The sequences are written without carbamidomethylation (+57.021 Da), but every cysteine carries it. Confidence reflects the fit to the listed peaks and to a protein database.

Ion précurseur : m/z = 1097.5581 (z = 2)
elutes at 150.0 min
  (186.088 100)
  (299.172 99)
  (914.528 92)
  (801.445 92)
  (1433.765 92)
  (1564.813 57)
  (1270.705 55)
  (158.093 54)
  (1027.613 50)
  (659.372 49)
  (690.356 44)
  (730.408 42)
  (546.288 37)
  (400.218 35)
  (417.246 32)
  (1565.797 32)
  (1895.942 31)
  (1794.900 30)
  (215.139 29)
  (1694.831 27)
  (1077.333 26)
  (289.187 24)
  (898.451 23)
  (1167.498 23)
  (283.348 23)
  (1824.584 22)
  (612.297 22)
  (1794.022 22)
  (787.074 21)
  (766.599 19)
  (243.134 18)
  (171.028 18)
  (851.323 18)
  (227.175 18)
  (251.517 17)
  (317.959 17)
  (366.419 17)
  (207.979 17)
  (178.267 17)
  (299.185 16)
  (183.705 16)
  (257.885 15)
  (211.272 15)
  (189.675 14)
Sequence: NAITTEMYNEIIAALEQAAK
Assignment confidence: firm
Mods: none
Elemental formula: C95H156N24O33S
Calculated mass: 2193.0987 Da
Precursor mass error: +1.3 ppm
Residues the ladder does not order: N1-A2, T5-E6, N9-E10, A18-K20
Annotation:
m/z 186.088: b2
m/z 299.172: b3
m/z 914.528: y9
m/z 801.445: y8
m/z 1433.765: y13
m/z 1564.813: y14
m/z 1270.705: y12
m/z 158.093: a2
m/z 1027.613: y10
m/z 659.372: y6
m/z 730.408: y7
m/z 546.288: y5
m/z 400.218: b4
m/z 417.246: y4
m/z 1895.942: y17
m/z 1794.900: y16
m/z 215.139: int IT
m/z 289.187: y3
m/z 1167.498: b10
m/z 612.297: b6-H2O
m/z 243.134: int EI
m/z 227.175: int II

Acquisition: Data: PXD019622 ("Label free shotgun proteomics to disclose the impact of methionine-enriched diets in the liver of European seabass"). The specimen is from Dicentrarchus labrax. Sample details: material: liver; time: 85 days of feeding. Proteins were subjected to digestion with trypsin. MS/MS acquired on Q Exactive.